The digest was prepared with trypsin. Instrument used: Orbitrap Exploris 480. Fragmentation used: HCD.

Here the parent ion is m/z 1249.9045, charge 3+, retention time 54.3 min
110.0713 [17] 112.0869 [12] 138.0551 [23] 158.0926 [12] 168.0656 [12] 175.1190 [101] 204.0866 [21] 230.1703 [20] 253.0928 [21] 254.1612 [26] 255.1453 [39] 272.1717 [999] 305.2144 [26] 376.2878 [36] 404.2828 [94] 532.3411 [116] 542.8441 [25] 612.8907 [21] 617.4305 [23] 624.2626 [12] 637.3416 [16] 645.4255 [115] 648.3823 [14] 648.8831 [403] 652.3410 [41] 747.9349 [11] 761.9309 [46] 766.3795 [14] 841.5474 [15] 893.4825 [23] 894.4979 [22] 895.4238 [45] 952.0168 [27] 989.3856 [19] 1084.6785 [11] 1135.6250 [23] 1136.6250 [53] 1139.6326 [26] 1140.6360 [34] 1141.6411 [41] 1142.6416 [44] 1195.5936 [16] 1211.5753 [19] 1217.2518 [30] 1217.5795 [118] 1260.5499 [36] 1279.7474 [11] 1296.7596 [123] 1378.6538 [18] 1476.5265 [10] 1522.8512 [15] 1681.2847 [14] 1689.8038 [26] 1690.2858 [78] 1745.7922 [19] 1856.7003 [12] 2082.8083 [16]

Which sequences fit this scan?
[+304.2071]-VQIPVSRPDPEPVS[+79.9663]DNEEDSYDEEIHDPR [99%]

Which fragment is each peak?
272.1717 -> y(2), 648.8831 -> b(9)++, 1296.7596 -> b(9), 1217.5795 -> p-H3PO4+++ isotope, 532.3411 -> b(2), 645.4255 -> b(3), 175.1190 -> y(1), 404.2828 -> b(1), 761.9309 -> b(11)++, 895.4238 -> y(7), 652.3410 -> PVSRPD internal, 255.1453 -> y(2)-NH3, 1260.5499 -> y(10), 376.2878 -> a(1), 1217.2518 -> p-H3PO4+++, 952.0168 -> b(15)-H3PO4++, 305.2144 -> whole tag, 254.1612 -> y(2)-H2O, 542.8441 -> b(7)++, 617.4305 -> a(3), 894.4979 -> b(14)-H3PO4++, 253.0928 -> HD internal, 110.0713 -> immonium H, 637.3416 -> y(5), 1195.5936 -> b(19)-H3PO4++, 1522.8512 -> b(11), 841.5474 -> b(5), 766.3795 -> y(6), 112.0869 -> immonium R-NH3, 158.0926 -> y(1)-NH3, 1084.6785 -> b(7)

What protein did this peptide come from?
Tight junction protein 1 (TJP1, Q07157), residues 112 to 140.

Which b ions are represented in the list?
b1, b2, b3, b5, b7, b9 and b11.

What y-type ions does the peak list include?
y1, y2, y5, y6, y7 and y10.